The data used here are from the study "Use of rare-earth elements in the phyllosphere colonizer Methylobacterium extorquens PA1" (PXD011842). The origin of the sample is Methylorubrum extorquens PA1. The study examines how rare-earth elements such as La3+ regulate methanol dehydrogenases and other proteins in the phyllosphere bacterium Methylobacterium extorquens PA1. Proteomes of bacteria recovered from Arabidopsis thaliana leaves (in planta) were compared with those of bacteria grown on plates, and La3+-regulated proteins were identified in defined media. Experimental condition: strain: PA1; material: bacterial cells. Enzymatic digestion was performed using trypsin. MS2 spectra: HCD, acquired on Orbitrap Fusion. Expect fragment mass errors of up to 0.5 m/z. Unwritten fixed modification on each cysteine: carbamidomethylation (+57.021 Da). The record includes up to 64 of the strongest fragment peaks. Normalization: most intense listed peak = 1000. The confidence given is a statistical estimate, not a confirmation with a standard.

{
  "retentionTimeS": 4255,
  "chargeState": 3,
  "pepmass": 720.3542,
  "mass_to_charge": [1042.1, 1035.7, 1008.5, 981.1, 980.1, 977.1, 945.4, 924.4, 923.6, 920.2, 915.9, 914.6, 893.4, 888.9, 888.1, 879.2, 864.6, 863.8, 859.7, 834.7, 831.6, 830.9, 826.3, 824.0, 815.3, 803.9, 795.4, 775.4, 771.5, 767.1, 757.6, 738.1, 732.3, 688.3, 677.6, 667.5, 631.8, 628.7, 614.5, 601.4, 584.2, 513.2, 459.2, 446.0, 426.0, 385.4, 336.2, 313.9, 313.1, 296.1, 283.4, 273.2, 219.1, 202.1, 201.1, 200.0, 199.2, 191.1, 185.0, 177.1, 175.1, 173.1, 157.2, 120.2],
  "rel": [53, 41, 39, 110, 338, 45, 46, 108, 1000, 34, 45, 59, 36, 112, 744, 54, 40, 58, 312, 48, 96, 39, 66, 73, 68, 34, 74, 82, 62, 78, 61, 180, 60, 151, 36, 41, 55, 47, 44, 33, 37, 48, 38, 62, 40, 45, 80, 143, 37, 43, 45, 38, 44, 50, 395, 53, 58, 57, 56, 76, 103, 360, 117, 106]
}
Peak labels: 175.1 (y1 +R), 775.4 (y7), 631.8 (y11^2+), 688.3 (y12^2+ +L), 738.1 (y13^2+ +V), 795.4 (y14^2+ +D), 830.9 (y15^2+ +A), 859.7 (y16^2+ +G), 888.1 (y17^2+ +G), 923.6 (y18^2+ +A), 980.1 (y19^2+ +L), 201.1 (b2 +SL), 313.9 (b3 +L), 385.4 (b4 +A), 157.2 (y1-18), 173.1 (a2)
Best match: SLLAGGADVLAWDDNAGSRDR (confidence 0.99)
Formula: C90H143N29O33; Theoretical neutral mass: 2158.0403 Da; Error: +0.2 ppm; Share of listed intensity explained: 61%; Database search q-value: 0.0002; Protein: UDP-N-acetylmuramoylalanine--D-glutamate ligase (murD, A0A2N9AIS7); Organism: Methylorubrum extorquens